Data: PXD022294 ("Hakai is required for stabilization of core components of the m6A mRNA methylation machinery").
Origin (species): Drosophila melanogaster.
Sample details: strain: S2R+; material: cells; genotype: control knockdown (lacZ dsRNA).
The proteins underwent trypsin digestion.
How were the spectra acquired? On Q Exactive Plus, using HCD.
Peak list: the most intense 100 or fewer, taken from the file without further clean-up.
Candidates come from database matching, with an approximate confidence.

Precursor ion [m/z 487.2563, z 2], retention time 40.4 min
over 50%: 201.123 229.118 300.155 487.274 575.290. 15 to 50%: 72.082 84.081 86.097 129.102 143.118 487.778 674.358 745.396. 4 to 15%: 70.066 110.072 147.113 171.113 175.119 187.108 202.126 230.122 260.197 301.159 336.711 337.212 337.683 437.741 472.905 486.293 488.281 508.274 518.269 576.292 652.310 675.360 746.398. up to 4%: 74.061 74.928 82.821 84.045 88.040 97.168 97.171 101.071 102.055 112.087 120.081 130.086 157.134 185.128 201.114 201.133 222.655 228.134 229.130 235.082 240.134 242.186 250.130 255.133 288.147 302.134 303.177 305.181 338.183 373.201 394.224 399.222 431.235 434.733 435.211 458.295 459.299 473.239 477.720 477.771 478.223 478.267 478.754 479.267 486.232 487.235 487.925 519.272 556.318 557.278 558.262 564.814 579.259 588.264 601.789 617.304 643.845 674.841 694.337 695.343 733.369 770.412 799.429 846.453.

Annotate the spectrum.
Imm-V = 72.082; Imm-Q-NH3 = 84.045; Imm-L/I = 86.097; a1 = 88.040; Imm-Q = 101.071; Imm-R-NH3 = 112.087; internal AV-CO = 143.118; internal LA-CO = 157.134; internal AV = 171.113; y1 = 175.119; internal LA = 185.128; a2 = 201.123; a2 13C = 202.126; internal AVG = 228.134; b2 = 229.118; b2 13C = 230.122; y5^2 = 288.147; b3 = 300.155; b3 13C = 301.159; y2 = 303.177; y6^2 = 337.683; y6^2 13C = 338.183; y7^2 = 373.201; b4 = 399.222; y3 = 431.235; y4 = 518.269; y4 13C = 519.272; y5-H2O = 557.278; y5-NH3 = 558.262; y5 = 575.290; y5 13C = 576.292; y6 = 674.358; y6 13C = 675.360; y7 = 745.396; y7 13C = 746.398

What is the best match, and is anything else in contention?
DLAVGSQQR (confidence 99%)

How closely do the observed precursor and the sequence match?
m/z calculated: 487.2567. Resulting error: -0.8 ppm.